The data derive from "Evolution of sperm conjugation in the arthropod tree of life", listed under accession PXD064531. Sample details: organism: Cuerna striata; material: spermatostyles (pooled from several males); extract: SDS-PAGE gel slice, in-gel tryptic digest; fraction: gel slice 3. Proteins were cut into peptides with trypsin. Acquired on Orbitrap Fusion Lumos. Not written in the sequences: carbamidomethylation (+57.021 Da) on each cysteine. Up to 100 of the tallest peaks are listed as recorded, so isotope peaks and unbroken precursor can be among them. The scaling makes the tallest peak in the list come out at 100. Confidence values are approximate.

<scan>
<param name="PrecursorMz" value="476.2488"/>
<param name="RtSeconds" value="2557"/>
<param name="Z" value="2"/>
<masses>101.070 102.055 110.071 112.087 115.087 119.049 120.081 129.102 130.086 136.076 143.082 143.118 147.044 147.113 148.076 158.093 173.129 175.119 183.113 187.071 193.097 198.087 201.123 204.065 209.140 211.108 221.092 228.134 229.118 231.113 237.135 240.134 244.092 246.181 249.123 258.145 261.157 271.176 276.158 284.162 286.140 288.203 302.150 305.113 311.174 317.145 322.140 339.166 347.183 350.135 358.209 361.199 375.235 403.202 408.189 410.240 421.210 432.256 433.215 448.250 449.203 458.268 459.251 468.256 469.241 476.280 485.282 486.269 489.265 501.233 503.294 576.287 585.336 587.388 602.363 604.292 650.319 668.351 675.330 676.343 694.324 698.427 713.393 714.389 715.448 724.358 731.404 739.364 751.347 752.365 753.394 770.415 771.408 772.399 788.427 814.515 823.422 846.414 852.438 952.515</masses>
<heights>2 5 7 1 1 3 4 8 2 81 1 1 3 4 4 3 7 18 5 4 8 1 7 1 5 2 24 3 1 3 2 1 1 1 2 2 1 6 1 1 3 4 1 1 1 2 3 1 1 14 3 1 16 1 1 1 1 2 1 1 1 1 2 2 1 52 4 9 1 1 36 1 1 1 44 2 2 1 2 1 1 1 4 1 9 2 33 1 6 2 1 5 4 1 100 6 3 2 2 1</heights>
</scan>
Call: YGEVQSLR (confidence 0.99)
Modifications: none | Calculated mass: 950.4821 Da | From protein: Polycystin domain-containing protein (g.19943, A0A1B6GVF8) | Observed mass: 950.483 Da
Marked peaks:
101.070 → immonium Q
102.055 → immonium E
112.087 → immonium R-NH3
136.076 → immonium Y
158.093 → y1-NH3
173.129 → internal-SL-CO
175.119 → y1
183.113 → internal-SL-H2O
187.071 → internal-GE
193.097 → a2
201.123 → internal-SL
211.108 → internal-EV-H2O
221.092 → b2
228.134 → internal-VQ
229.118 → internal-EV
271.176 → y2-NH3
286.140 → internal-GEV
288.203 → y2
322.140 → a3
350.135 → b3
358.209 → y3-NH3
375.235 → y3
421.210 → a4
449.203 → b4
485.282 → y4-H2O
486.269 → y4-NH3
503.294 → y4
585.336 → y5-NH3
602.363 → y5
713.393 → y6-H2O
714.389 → y6-H2O isotope
731.404 → y6
770.415 → y7-H2O
788.427 → y7